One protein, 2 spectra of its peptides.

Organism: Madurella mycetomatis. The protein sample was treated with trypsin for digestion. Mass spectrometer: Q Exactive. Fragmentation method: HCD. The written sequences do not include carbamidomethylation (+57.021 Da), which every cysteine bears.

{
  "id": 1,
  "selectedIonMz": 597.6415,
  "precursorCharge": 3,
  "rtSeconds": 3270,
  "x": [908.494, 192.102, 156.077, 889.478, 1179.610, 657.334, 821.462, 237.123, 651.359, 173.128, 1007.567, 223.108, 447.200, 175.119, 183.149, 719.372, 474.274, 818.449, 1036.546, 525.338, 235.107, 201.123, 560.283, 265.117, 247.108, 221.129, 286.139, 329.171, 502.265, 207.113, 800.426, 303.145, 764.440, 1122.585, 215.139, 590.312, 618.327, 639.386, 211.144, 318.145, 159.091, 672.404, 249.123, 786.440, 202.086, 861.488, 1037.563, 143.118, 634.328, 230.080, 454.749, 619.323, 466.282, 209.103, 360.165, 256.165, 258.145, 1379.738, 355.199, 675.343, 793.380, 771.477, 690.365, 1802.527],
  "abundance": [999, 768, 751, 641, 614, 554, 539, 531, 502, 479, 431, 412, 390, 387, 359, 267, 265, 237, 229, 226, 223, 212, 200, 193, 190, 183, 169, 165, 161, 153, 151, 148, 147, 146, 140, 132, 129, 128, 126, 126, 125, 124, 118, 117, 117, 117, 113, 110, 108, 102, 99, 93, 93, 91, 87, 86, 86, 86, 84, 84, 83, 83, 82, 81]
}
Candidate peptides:
#1 YTFSIGDVSGLGQYKR - firm
Identified fragments:
ion	m/z
y8+	908.494
y11+	1179.610
y7+	821.462
a2+	237.123
y5+	651.359
y9+	1007.567
y1+	175.119
b2+	265.117
b2-H2O+	247.108
internal-IGD	286.139
y6+	764.440
y10+	1122.585
y11++	590.312
y5-NH3+	634.328
y8++	454.749
y3+	466.282
internal-SIG	258.145
y13+	1379.738
y13++	690.365

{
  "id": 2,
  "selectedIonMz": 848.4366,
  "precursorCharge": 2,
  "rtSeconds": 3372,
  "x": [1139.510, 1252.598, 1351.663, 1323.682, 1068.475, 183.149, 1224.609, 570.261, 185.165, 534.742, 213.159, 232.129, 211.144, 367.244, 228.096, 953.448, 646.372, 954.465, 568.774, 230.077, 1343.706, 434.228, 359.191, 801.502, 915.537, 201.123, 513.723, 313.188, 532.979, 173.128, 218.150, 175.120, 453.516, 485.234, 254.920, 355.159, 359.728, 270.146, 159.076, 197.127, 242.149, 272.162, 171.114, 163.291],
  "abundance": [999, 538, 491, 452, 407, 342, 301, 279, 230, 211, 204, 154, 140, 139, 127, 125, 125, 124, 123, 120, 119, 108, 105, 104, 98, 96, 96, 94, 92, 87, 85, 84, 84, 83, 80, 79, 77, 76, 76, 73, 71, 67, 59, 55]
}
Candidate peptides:
#1 LPRPMNEDDALVIVN - firm
Identified fragments:
ion	m/z
b10+	1139.510
b11+	1252.598
b12+	1351.663
b9+	1068.475
a2+	183.149
a11+	1224.609
b10++	570.261
internal-LV-CO	185.165
b9++	534.742
internal-LV	213.159
y2+	232.129
b2+	211.144
b3+	367.244
b8+	953.448

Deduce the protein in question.
Ubiquitin-activating enzyme E1 1 (MMYC01_204846, A0A175W5A8).

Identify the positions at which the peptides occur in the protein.
YTFSIGDVSGLGQYKR (252-267), LPRPMNEDDALVIVN (325-339).

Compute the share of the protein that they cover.
31 of its 1070 residues (3%).